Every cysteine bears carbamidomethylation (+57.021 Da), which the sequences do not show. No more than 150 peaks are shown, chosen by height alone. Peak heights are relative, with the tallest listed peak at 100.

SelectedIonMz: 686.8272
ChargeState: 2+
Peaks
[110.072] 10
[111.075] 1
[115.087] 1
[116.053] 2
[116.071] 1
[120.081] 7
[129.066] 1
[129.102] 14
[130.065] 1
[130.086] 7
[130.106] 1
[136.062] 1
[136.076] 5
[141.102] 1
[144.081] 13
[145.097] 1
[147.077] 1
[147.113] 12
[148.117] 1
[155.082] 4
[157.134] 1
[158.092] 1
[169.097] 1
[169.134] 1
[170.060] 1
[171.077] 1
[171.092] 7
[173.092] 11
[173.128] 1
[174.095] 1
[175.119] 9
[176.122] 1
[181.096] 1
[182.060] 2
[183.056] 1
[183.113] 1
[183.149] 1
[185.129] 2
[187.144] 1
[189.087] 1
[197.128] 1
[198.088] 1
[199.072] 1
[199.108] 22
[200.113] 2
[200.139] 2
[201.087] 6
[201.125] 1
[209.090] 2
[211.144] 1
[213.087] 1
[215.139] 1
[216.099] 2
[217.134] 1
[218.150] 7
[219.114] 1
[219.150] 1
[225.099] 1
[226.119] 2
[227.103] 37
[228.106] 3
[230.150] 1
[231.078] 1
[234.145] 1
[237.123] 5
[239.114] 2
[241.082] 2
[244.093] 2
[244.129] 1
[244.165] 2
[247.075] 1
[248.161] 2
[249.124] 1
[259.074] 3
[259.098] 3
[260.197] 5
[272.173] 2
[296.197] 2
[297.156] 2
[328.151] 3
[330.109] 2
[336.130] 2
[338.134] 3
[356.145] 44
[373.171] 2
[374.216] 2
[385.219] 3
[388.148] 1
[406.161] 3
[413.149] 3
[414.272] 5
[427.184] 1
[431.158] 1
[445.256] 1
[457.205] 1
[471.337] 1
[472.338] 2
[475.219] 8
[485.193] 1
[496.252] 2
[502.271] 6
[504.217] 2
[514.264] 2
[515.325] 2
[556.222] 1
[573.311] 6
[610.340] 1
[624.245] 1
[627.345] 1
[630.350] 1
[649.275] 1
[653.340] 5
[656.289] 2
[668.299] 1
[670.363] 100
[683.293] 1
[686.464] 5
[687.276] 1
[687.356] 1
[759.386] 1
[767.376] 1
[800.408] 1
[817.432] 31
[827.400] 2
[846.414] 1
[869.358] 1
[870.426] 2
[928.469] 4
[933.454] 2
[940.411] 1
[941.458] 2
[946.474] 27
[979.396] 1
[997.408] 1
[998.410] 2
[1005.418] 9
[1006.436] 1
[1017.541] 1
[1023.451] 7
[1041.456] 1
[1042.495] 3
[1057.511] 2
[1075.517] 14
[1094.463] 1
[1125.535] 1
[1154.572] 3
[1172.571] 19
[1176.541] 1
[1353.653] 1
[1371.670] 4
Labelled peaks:
- y1 +R, 175.119
- y3 +AQ, 374.216
- y4 +A, 445.256
- y5 +G, 502.271
- y6 +A, 573.311
- y7 +P, 670.363
- y8 +F, 817.432
- y9 +E, 946.474
- y10 +E, 1075.517
- y11 +P, 1172.571
- b2 +AE, 201.087
- b4 +PE, 427.184
- b5 +E, 556.222
- y1-NH3, 158.092
- y7-NH3, 653.340
- y8-NH3, 800.408
- y9-H2O, 928.469
- y10-H2O, 1057.511
- a2, 173.092
- int AG, 129.066
- int PA-CO, 141.102
- int PA, 169.097
- int EP-CO, 199.108
- int PAG, 226.119
- int EP, 227.103
- int PAGA, 297.156
- int EPE-H2O, 338.134
- int EPE, 356.145
- int EEF-H2O, 388.148
- int EEF, 406.161
- int PAGAAQ, 496.252
- F immonium, 120.081
- a2+i, 174.095
- y1+i, 176.122
- int EP-CO+i, 200.113
- int EP+i, 228.106
Match: AEPEEFPAGAAQR
Chance of being right: 99%
Calculated mass: 1371.6419 Da | Error: -1.5 ppm | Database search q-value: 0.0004 | Measured neutral mass: 1371.640 Da | Order not shown by the fragments: A1-E2, A11-Q12

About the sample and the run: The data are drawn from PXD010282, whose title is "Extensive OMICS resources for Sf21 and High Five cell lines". The study's record names Spodoptera frugiperda and Trichoplusia ni. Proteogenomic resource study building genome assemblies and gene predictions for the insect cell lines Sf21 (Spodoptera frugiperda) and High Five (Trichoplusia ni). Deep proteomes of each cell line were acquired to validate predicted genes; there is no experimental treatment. Recorded for this sample: strain: Sf21; material: cells; extract: tryptic peptides, high pH reversed-phase prefractionated; method: MaxQuant Andromeda peak list, HCD FTMS. The proteins underwent trypsin digestion. Fragments with a clear isotope pattern were recalculated as singly charged ions.